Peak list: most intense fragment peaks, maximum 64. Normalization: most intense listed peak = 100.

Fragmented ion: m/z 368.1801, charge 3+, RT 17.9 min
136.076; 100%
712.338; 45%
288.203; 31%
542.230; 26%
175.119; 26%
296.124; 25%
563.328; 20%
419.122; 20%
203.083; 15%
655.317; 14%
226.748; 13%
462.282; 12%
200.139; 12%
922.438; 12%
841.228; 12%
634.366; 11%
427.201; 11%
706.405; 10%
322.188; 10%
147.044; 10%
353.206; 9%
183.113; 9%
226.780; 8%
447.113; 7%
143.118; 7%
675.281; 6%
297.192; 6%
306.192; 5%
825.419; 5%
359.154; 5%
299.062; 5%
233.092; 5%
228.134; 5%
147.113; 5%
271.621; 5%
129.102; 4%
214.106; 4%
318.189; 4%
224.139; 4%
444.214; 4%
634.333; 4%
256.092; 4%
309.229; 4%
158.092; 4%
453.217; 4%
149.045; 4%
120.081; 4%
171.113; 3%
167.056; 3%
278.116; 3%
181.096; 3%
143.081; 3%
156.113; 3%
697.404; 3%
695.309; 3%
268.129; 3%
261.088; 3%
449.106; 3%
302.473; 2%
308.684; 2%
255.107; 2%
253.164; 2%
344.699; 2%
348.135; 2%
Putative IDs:
* YNLGIDHDR | high, 99%
Molecular formula: C47H71N15O16 | Theoretical neutral mass: 1101.5203 Da | Precursor error: -1.7 ppm | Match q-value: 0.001 | Measured neutral mass: 1101.518 Da | Peptide ends: one end was not made by the enzyme | Residues the ladder does not order: Y1-N2, H7-D8
Marked peaks:
136.076 → Y immonium
143.118 → int LG-28
158.092 → y1-17
171.113 → int LG
175.119 → y1
200.139 → int NL-28
214.106 → y3^2
228.134 → int NL
261.088 → b2-17
271.621 → y4^2
278.116 → b2
427.201 → y3
542.230 → y4
655.317 → y5
695.309 → y6-17
712.338 → y6
825.419 → y7
922.438 → y8-17

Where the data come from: Sample conditions: material: venom (pooled per species); extract: in-solution tryptic digest (FASP); setting: wild-caught, Amazon rainforest. Digestion: trypsin. The measurements were made on Orbitrap Exploris 480.